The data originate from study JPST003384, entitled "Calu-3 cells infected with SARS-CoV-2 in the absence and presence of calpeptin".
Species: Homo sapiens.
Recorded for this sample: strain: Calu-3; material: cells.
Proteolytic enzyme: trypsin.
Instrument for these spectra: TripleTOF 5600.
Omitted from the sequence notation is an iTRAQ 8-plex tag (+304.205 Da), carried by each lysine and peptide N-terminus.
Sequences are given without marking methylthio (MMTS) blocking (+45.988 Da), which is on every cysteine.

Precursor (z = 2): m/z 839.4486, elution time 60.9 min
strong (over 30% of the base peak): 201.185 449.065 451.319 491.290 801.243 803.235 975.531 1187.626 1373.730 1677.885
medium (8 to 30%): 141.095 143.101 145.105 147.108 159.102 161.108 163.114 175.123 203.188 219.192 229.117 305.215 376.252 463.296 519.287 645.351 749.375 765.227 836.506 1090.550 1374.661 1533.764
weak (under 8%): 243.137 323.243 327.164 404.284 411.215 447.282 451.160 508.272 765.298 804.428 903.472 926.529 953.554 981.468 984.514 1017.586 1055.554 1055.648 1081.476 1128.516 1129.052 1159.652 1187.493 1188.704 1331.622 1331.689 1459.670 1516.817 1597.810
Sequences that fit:
  WPDLLTEMVNR 99%
Chemical formula: C68[13C]7H120N19[15N]O21S | Theoretical neutral mass: 1676.8863 Da | From protein: Exportin-2 (CSE1L, P55060) | Residues: 127-137 | Taxon: Homo sapiens
Assigned peaks: y1 (175.123) | intact tag (305.215) | a1 (463.296) | b1 (491.290) | y6 (749.375) | y8 (975.531) | y9 (1090.550) | b7 (1159.652) | y10 (1187.626)